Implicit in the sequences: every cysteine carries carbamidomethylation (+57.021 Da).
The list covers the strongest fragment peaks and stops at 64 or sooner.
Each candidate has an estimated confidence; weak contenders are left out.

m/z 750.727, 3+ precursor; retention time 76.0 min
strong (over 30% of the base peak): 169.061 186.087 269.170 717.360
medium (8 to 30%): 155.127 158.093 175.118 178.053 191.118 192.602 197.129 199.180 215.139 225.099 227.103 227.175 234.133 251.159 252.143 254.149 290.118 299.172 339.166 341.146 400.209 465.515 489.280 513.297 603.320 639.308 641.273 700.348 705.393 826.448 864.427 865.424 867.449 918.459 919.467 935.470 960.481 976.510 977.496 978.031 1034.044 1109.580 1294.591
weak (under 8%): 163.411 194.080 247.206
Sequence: GQLNADEISLR(+10.01)PAQSFLMNK(+8.01)
Confidence in the match: high, 90%
Runners-up: none
Matched intensity: 44%
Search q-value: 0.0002
From protein: Eukaryotic translation initiation factor 4 gamma 2 (EIF4G2, P78344)
Protein's organism: Homo sapiens
Residues the ladder does not order: G1-Q2, A5-D6, E7-I8, S9-F16
Assignments: 155.127: y(1) +K(+8.01), 269.170: y(2) +N, 400.209: y(3) +M, 513.297: y(4) +L, 705.393: y(12)++, 826.448: y(14)++ +EI, 919.467: y(16)++ +AD, 976.510: y(17)++ +N, 186.087: b(2) +GQ, 299.172: b(3) +L, 251.159: y(2)-H2O, 252.143: y(2)-NH3, 169.061: b(2)-NH3, 158.093: a(2)

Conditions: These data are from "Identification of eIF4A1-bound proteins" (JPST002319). The analysed material came from Homo sapiens. Proteolytic enzyme: trypsin. Spectra from Q Exactive.